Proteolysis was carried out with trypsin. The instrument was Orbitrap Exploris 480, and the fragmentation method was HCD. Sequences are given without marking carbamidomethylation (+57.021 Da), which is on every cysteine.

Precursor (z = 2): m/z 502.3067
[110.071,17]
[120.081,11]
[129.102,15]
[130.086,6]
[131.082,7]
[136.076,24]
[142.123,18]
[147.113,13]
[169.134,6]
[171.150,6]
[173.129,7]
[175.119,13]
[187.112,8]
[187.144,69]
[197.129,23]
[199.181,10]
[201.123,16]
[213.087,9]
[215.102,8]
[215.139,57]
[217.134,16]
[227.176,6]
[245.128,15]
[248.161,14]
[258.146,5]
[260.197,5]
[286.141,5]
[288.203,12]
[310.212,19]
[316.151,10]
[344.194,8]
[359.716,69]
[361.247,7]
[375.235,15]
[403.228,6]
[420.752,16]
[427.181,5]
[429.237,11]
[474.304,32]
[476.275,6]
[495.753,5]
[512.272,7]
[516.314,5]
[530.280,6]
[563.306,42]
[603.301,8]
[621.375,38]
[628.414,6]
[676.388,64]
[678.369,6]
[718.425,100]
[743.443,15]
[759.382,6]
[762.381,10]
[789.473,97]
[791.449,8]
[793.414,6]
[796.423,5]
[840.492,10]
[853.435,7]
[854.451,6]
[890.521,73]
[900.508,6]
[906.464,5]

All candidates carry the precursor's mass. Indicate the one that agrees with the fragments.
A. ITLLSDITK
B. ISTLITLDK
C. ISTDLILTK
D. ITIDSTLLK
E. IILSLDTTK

The answer is A, ITLLSDITK.

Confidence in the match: 0.99
Fragment matches:
129.102 y1-H2O
130.086 y1-NH3
147.113 y1
173.129 internal LS-CO
187.144 a2
197.129 b2-H2O
199.181 internal LL-CO
201.123 internal LS
215.139 b2
227.176 internal LL
248.161 y2
310.212 b3-H2O
316.151 internal LSD
361.247 y3
429.237 internal LLSD
476.275 y4
563.306 y5
676.388 y6
789.473 y7
890.521 y8